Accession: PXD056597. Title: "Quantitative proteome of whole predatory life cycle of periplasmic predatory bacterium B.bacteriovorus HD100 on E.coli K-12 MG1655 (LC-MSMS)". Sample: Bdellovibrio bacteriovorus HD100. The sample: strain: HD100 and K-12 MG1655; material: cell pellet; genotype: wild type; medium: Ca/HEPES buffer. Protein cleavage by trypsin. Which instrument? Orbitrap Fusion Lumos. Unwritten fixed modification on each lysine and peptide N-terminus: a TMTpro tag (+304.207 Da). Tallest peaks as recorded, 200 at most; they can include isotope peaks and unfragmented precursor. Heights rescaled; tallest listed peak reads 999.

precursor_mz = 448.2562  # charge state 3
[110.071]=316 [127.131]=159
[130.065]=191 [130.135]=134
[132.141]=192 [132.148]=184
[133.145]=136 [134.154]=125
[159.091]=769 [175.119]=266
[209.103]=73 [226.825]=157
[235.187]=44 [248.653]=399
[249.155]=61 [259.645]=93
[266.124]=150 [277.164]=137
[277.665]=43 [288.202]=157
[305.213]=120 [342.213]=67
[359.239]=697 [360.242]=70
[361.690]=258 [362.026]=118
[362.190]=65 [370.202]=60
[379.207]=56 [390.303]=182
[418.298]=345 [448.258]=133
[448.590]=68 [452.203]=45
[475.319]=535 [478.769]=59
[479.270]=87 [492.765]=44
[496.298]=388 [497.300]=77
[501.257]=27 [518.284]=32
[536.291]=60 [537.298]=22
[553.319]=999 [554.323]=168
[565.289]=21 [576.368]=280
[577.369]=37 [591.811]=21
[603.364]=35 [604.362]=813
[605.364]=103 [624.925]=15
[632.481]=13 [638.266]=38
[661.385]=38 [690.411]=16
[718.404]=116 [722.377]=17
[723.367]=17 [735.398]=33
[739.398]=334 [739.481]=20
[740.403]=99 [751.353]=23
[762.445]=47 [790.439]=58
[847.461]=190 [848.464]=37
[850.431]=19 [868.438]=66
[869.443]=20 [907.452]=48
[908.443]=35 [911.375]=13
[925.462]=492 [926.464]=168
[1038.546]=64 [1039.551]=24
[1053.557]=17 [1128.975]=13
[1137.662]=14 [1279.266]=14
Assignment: IGEWGHAIR
Chance of being right: 99%
Mods: only the fixed ones | Chemical formula: C55[13C]7H96N16[15N]2O15 | Calculated mass: 1341.7478 Da | Precursor error: -0.8 ppm | Explained intensity: 89% | Protein: Transglycosylase SLT domain-containing protein (Bd1220, Q6MNM6) | Position in protein: 78-86 | Precursor neutral mass: 1341.747 Da
Marked peaks: 175.12 y_1, 288.20 y_2, 359.24 y_3, 496.30 y_4, 248.65 y_4++, 553.32 y_5, 277.16 y_5++, 739.40 y_6, 370.20 y_6++, 868.44 y_7, 925.46 y_8, 418.30 b_1, 475.32 b_2, 604.36 b_3, 790.44 b_4, 847.46 b_5, 492.77 b_6++, 342.21 y_3-NH3, 479.27 y_4-NH3, 536.29 y_5-NH3, 722.38 y_6-NH3, 361.69 y_6-NH3++, 850.43 y_7-H2O, 907.45 y_8-H2O, 908.44 y_8-NH3, 390.30 a_1, 576.37 a_3, 762.45 a_4, 448.26 precursor+++, 209.10 internal-HA, 266.12 internal-GHA, 379.21 internal-GHAI, 452.20 internal-WGHA, 110.07 imm(H), 159.09 imm(W), 305.21 tag ion, 127.13 reporter, 130.14 reporter, 132.14 reporter, 132.15 reporter, 133.15 reporter, 134.15 reporter, 249.16 y_4++ isotope, 277.67 y_5++ isotope, 360.24 y_3 isotope, 362.19 y_6-NH3++ isotope, 448.59 precursor+++ isotope, 497.30 y_4 isotope, 537.30 y_5-NH3 isotope, 554.32 y_5 isotope, 577.37 a_3 isotope, 605.36 b_3 isotope, 740.40 y_6 isotope, 848.46 b_5 isotope, 869.44 y_7 isotope, 926.46 y_8 isotope